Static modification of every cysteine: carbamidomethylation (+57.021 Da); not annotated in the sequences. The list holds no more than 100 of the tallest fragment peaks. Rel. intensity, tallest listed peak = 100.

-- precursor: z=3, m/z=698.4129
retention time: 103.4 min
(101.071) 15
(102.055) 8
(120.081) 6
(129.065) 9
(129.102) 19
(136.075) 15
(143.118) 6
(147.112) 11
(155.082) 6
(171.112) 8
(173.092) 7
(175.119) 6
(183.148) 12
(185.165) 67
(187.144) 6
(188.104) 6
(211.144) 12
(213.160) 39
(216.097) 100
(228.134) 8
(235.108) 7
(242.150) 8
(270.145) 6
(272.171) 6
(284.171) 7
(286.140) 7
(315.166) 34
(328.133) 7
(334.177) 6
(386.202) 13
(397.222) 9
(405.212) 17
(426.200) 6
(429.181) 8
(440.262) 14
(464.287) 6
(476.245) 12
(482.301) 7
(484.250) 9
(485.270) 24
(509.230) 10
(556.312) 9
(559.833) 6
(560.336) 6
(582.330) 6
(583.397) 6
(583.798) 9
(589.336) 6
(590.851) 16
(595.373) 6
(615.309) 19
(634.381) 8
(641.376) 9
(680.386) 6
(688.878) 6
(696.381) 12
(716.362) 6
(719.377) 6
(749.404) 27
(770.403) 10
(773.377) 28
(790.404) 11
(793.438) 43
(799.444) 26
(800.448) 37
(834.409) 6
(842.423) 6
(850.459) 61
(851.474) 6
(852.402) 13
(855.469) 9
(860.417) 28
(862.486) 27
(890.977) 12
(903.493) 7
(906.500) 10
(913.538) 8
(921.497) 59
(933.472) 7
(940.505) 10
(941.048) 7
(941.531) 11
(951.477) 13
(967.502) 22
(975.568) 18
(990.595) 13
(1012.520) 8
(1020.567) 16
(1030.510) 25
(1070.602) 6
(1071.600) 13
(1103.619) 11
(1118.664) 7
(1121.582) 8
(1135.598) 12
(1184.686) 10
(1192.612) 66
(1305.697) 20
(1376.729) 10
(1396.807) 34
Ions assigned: 147.112 y1 | 634.381 y6 | 749.404 y7 | 862.486 y8 | 975.568 y9 | 1103.619 y10 | 1396.807 y13 | 941.048 y18(2+) | 213.160 b2 | 990.595 b10 | 1118.664 b11 | 559.833 b11(2+) | 129.102 y1-H2O | 1184.686 y11-H2O | 641.376 y12-H2O(2+) | 680.386 b7-NH3 | 185.165 a2 | 101.071 Imm-Q | 102.055 Imm-E | 560.336 b11(2+)+i
Plausible peptides:
  LVAGEKVPPVQLLDATLTTK (90%)
Modifications: none
Chemical formula: C95H165N23O29
Calculated monoisotopic mass: 2092.2144 Da
Precursor error: +1.2 ppm
Explained intensity: 23%
Cleavages seen: 8 of 19
Neutral mass: 2092.217 Da
Order not fixed by the main ion series: L1-V2, A3-V7, P8-V10, A15-T19
Probably co-isolated: TNVAGIYAIGDVAGPPMLAHK/3 at m/z 699.04, with 216.097 b2 | 284.171 y2 | 315.166 b3 | 386.202 b4 | 556.312 b6 | 696.381 y6 | 719.377 b7 | 790.404 b8 | 793.438 y7 | 850.459 y8 | 903.493 b9 | 921.497 y9 | 1020.567 y10 | 1135.598 y11 | 1192.612 y12 | 1305.697 y13 | 1376.729 y14

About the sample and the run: Cleavage enzyme: trypsin. Spectra were acquired by HCD fragmentation; the instrument was Orbitrap Exploris 480.